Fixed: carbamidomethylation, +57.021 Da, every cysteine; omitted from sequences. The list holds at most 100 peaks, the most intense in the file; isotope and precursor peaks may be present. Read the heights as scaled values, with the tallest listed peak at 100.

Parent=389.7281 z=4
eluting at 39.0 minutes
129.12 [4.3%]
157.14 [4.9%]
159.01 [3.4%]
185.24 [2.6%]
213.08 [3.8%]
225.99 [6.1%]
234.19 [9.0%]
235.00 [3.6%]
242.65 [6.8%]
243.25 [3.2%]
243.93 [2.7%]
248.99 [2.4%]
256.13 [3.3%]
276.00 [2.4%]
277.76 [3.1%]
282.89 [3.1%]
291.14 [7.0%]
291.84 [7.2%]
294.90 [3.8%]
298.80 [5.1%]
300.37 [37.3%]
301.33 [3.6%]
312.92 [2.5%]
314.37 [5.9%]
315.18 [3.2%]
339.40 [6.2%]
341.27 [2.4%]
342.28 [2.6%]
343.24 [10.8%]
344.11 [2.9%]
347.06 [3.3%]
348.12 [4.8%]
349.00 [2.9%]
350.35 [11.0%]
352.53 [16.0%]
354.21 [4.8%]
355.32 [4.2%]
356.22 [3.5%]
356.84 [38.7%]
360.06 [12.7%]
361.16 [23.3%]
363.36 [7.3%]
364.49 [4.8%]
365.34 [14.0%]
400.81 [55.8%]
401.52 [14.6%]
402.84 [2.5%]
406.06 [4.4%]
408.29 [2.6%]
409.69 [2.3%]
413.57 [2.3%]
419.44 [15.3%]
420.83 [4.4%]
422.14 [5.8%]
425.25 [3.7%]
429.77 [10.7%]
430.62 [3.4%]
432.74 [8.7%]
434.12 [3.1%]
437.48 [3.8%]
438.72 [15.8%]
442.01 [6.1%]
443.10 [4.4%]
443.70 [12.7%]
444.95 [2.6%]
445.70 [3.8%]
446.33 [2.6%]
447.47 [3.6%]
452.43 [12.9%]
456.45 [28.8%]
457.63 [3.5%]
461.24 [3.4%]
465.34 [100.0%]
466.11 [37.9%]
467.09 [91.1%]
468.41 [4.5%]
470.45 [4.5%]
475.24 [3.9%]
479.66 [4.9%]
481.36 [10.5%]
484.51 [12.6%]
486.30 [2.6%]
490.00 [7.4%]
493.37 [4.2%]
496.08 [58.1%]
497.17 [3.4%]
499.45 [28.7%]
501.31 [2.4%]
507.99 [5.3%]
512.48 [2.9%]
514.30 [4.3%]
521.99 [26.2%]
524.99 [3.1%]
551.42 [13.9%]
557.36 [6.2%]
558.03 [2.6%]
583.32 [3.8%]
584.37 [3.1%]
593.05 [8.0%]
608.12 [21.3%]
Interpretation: DKKAAIETVTRPRA, probability 0.99
Mods: none
Elemental formula: C66H118N22O21
Theoretical neutral mass: 1554.8842 Da
Precursor error: -0.6 ppm
Share of listed intensity explained: 24%
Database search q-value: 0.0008
Source protein: Pyruvate carboxylase (pyr1, Q9UUE1)
Protein positions: 1096-1109
Neutral mass: 1554.883 Da
Order not fixed by the main ion series: D1-K3, V9-T10, P12-A14
Peak labels:
343.24	y3
499.45	y4
350.35	y6(2+)
400.81	y7(2+)
465.34	y8(2+)
521.99	y9(2+)
593.05	y11(2+)
481.36	y4-H2O or y13(3+)

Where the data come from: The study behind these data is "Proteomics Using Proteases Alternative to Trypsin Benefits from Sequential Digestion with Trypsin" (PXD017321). Sample source (organism): Schizosaccharomyces pombe OY26. Cells lysed in RIPA with protease inhibitors, short in-gel run on 4-12% Bis-Tris gel, reduction/alkylation, in-gel digestion (AspN or GluC, 16 h), C18 StageTip desalting; nanoLC C18 110 min gradient, Orbitrap Elite, top-20 CID in ion trap. Experimental condition: strain: oy26; material: whole cell lysate; extract: in-gel digest with AspN. Proteolytic enzyme: Asp-N. Instrument: LTQ Orbitrap Elite, CID. Low-resolution MS/MS; allow 0.5 m/z on fragment masses.